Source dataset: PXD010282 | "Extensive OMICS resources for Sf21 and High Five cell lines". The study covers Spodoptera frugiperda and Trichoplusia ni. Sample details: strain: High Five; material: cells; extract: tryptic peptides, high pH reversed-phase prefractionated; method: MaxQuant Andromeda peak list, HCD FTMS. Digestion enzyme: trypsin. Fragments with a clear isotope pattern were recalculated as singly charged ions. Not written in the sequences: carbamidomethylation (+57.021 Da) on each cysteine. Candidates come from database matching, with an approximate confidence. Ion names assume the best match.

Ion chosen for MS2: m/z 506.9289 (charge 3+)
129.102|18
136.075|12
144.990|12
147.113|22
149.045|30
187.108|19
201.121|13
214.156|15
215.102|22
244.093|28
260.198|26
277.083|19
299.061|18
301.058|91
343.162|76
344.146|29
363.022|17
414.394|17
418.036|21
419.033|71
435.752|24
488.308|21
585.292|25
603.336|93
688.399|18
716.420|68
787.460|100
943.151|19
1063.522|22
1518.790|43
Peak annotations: {"129.102": "y1-H2O", "147.113": "y1", "187.108": "a2", "215.102": "b2", "244.093": "internal DQ", "260.198": "y2", "343.162": "b3", "344.146": "internal LDD", "488.308": "y4", "585.292": "b5", "603.336": "y5", "716.420": "y6", "787.460": "y7", "1063.522": "y9"}
ID: VDQIEM(ox)ALDDIIK
Conf.: firm
Competing matches: none in contention
Modifications: oxidation on M6 | Formula: C65H111N15O24S | Precursor error: +0.1 ppm | Share of listed intensity explained: 56% | Bond coverage: 10 of 12 | Measured neutral mass: 1517.765 Da | Order not fixed by the main ion series: V1-D2, D10-I11